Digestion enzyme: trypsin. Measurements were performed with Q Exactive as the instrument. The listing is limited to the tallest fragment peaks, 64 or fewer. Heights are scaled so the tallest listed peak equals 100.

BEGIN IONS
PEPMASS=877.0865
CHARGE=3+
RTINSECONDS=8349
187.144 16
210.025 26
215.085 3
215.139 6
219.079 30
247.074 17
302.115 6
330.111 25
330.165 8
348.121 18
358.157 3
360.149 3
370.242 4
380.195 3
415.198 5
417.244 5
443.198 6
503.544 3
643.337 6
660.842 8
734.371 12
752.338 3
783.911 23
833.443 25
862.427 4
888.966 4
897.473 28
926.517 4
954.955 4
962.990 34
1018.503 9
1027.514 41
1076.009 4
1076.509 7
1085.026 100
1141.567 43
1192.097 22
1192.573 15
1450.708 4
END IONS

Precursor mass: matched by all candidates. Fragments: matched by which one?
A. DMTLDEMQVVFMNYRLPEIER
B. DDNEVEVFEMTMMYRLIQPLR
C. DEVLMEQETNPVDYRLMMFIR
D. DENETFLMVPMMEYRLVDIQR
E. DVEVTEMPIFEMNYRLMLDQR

DMTLDEMQVVFMNYRLPEIER, listed as A. In terms of matched b and y ions, the counts are 14 for A, 1 for B, 0 for C, 0 for D and 0 for E.

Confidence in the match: secure, 99%
Ions assigned: y3 (417.244); y5 (643.337); y10^2 (660.842); y11^2 (734.371); y12^2 (783.911); y13^2 (833.443); y14^2 (897.473); y15^2 (962.990); y16^2 (1027.514); y17^2 (1085.026); y18^2 (1141.567); y19^2 (1192.097); b2 (247.074); b3 (348.121); y11-NH3 (1450.708); y14-NH3^2 (888.966); y16-H2O^2 (1018.503); y17-H2O^2 (1076.009); y17-NH3^2 (1076.509); b3-H2O (330.111); b4-H2O (443.198); a2 (219.079); internal TL-CO (187.144); internal TL (215.139); internal TLD (330.165); internal LDE (358.157)